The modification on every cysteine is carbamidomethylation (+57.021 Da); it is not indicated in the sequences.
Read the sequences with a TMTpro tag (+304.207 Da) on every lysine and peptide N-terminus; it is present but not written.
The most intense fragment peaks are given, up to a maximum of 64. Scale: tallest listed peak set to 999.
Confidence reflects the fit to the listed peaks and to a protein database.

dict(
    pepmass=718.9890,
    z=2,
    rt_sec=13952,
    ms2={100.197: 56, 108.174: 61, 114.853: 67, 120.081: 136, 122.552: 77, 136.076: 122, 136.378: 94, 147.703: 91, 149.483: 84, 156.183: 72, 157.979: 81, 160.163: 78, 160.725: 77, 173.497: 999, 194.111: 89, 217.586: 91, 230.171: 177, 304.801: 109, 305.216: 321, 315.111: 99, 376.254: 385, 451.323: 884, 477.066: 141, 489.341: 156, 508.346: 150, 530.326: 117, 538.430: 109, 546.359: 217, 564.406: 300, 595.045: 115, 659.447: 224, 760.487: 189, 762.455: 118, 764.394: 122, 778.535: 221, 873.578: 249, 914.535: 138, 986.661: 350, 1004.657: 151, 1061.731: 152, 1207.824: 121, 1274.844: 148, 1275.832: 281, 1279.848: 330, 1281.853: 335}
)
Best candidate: ALGITLIK [99%]
Modified residues: only the fixed ones
Chemical formula: C55[13C]14H123N11[15N]4O16
Calculated monoisotopic mass: 1435.9623 Da
Precursor mass error: +0.8 ppm
Source protein: Glycerol-3-phosphate dehydrogenase 1-like protein (Gpd1l, Q3ULJ0)
Species: Mus musculus
Order taken from the database: none
Peak annotations: [(305.216, "tag ion"), (376.254, "b1+"), (451.323, "y1+"), (489.341, "b2+"), (546.359, "b3+"), (564.406, "y2+"), (659.447, "b4+"), (760.487, "b5+"), (778.535, "y4+"), (873.578, "b6+"), (986.661, "b7+"), (1061.731, "y7+")]

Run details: Organism(s): Mus musculus. Enzymatic digestion was performed using trypsin. Tandem mass spectra were obtained on Orbitrap Fusion by means of HCD fragmentation.